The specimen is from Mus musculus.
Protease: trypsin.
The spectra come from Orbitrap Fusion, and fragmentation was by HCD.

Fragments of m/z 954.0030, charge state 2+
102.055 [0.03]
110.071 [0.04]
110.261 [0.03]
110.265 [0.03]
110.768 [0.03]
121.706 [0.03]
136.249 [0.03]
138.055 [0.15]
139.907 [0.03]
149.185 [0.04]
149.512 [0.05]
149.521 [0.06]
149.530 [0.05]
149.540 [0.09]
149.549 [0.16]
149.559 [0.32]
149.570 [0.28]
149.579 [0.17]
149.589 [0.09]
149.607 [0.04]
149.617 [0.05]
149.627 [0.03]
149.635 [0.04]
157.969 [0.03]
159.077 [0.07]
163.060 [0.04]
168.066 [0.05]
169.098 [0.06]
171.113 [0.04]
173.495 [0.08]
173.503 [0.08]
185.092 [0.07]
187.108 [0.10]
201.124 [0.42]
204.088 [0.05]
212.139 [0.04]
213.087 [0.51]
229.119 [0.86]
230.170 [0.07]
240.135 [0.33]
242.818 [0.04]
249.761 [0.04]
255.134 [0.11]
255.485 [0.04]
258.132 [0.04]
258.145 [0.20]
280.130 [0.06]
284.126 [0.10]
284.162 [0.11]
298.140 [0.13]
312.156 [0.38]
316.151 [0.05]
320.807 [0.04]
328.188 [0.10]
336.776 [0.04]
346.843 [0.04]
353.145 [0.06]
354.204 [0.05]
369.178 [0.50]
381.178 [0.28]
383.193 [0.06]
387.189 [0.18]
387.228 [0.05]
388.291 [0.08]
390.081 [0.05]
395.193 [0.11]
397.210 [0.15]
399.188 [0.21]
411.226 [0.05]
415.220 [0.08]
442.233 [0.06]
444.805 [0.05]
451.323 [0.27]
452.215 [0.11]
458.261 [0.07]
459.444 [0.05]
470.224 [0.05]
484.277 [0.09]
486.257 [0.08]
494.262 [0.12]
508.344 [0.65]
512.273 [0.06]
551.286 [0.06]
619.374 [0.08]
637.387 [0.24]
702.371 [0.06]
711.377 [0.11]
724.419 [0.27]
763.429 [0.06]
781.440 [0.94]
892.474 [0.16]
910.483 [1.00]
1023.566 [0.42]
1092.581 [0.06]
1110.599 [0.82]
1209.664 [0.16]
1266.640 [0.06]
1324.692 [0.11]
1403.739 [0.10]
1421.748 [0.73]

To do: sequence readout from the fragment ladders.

Precursor neutral mass is 1905.991 Da (m/z 954.0030, charge state 2+).

y series, reading in from the C-terminus, initial value water plus a proton (19.018):
y1 451.323: +432.305 = K(+304.21)
y2 508.344: +57.021 = G
y3 637.387: +129.043 = E
y4 724.419: +87.032 = S
y5 781.440: +57.021 = G
y6 910.483: +129.043 = E
y7 1023.566: +113.083 = L/I
y8 1110.599: +87.033 = S
y9 1209.664: +99.065 = V
y10 1324.692: +115.028 = D
y11 1421.748: +97.056 = P
From the final y ion to the whole peptide (MH+): 485.25 = a stretch that the mass alone does not identify

From the N-terminus, the b series, with one proton (1.007) as its origin:
b2 229.119: +228.112 = possibly D + L/I, or E + V, or M + P (order not shown)
b3 328.188: +99.069 = V
b4 415.220: +87.032 = S
b5 486.257: +71.037 = A

Sequence with mass gaps: <gap 228.112>VSAPDVSLEGSEGK(tmtpro). Mass does not tell L from I, so L stands for either.

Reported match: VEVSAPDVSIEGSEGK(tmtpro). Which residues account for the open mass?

Gap 228.112 -> VE (228.111)
The whole peptide comes to 1905.986 Da, against 1905.991 measured.

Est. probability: 99%
Peak labels: 451.323 y1; 508.344 y2; 637.387 y3; 724.419 y4; 781.440 y5; 910.483 y6; 1023.566 y7; 1110.599 y8; 1209.664 y9; 1324.692 y10; 1421.748 y11; 711.377 y11(2+); 229.119 b2; 328.188 b3; 415.220 b4; 486.257 b5; 619.374 y3-H2O; 763.429 y5-H2O; 892.474 y6-H2O; 1092.581 y8-H2O; 1403.739 y11-H2O; 702.371 y11-H2O(2+); 397.210 b4-H2O; 201.124 a2; 387.228 a4; 458.261 a5; 159.077 internal SA; 169.098 internal AP; 185.092 internal PD-CO; 187.108 internal VS; 213.087 internal PD; 240.135 internal VSA-H2O; 258.145 internal VSA; 284.126 internal APD; 298.140 internal EVS-H2O; 312.156 internal PDV; 316.151 internal EVS; 383.193 internal APDV; 387.189 internal EVSA; 399.188 internal PDVS; 512.273 internal PDVSI; 102.055 Imm-E